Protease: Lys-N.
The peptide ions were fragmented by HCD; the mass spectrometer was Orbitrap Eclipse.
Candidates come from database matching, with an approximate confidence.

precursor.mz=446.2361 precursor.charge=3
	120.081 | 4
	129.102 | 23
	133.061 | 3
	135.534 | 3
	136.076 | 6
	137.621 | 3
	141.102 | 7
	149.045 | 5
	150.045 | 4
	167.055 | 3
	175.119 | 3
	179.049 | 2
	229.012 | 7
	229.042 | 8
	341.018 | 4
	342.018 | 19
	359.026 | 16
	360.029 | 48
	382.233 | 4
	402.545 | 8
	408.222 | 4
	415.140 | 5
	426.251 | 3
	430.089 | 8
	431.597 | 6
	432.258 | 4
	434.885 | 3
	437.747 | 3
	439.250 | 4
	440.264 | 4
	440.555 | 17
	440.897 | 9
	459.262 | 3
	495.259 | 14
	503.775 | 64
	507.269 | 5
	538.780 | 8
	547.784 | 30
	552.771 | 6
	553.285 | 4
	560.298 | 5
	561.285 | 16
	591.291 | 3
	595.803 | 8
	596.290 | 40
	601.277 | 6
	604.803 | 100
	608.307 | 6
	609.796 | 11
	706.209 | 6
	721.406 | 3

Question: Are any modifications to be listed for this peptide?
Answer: No, none.

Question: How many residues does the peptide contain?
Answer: 11 residues long.

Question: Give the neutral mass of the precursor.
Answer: 1335.686 Da, obtained as 3 × (m/z − 1.00728).

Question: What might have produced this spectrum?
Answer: KSDERLTAFRN [very strong, 99%]

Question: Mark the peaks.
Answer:
- 120.081: Imm-F
- 133.061: y1+
- 439.250: y7++
- 440.555: precursor-NH3+++
- 495.259: y8-NH3++
- 503.775: y8++
- 507.269: y4+
- 552.771: y9-NH3++
- 561.285: y9++
- 591.291: y5-NH3+
- 595.803: y10-H2O++
- 596.290: y10-NH3++
- 604.803: y10++
- 608.307: y5+
- 721.406: y6+

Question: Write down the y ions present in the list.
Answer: y1, y4, y5, y6, y7, y8, y9 and y10.